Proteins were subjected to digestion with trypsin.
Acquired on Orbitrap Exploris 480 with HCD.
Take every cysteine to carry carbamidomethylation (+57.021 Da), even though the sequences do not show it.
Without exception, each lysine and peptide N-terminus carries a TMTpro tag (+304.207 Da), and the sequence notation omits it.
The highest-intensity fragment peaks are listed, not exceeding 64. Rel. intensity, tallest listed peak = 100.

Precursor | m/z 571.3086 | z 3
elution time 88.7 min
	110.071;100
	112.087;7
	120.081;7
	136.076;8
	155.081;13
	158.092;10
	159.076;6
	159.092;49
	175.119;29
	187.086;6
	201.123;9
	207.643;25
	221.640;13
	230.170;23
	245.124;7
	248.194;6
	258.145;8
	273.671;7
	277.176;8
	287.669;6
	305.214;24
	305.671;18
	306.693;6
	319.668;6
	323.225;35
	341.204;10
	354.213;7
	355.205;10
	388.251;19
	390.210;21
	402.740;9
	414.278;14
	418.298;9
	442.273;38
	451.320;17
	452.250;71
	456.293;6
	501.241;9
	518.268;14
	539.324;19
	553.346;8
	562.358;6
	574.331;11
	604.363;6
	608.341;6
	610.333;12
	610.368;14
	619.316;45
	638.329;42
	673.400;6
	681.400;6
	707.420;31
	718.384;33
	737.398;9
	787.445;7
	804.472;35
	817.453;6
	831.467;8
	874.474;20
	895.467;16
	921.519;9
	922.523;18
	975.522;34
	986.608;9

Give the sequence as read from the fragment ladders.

The precursor, m/z 571.3086 with charge state 3+, has neutral mass 1710.904 Da.

y ions in order from the C-terminus, measured from water plus a proton (19.018):
y1 175.119: +156.101 = R
y? 390.210: +215.091 = perhaps N + T, or Q + S (order unknown)
y? 518.268: +128.058 = Q
y? 619.316: +101.048 = T
y? 718.384: +99.068 = V
y? 817.453: +99.069 = V
y? 874.474: +57.021 = G
y? 975.522: +101.048 = T
Between the last y ion and the whole peptide (MH+): 736.39 = a gap that this step does not resolve

b series, read from the N-terminus, beginning at a proton (1.007):
b1 452.250: +451.243 = M(+15.99) with the terminal +304.21
b2 638.329: +186.079 = W
b3 737.398: +99.069 = V
b5 895.467: +158.069 = perhaps A + S, or G + T (order unknown)

Putting the steps together: M[Oxidation]WVTGVVTQ<gap 215.091>R. This is not a full sequence.

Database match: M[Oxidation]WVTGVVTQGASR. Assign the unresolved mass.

215.091 Da is GAS, whose residues add up to 215.091.
The whole peptide comes to 1710.905 Da, against 1710.904 measured.

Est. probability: 99%
Fragment ions: 112.087 (imm(R-NH3)); 158.092 (y1-NH3+); 159.092 (imm(W)); 175.119 (y1+); 245.124 (y2-NH3+); 258.145 (internal VTG); 305.214 (intact tag); 390.210 (y4+); 452.250 (b1+); 501.241 (y5-NH3+); 518.268 (y5+); 574.331 (b2-CH4SO+); 610.333 (a2+); 619.316 (y6+); 638.329 (b2+); 673.400 (b3-CH4SO+); 718.384 (y7+); 737.398 (b3+); 817.453 (y8+); 831.467 (b5-CH4SO+); 874.474 (y9+); 895.467 (b5+); 975.522 (y10+)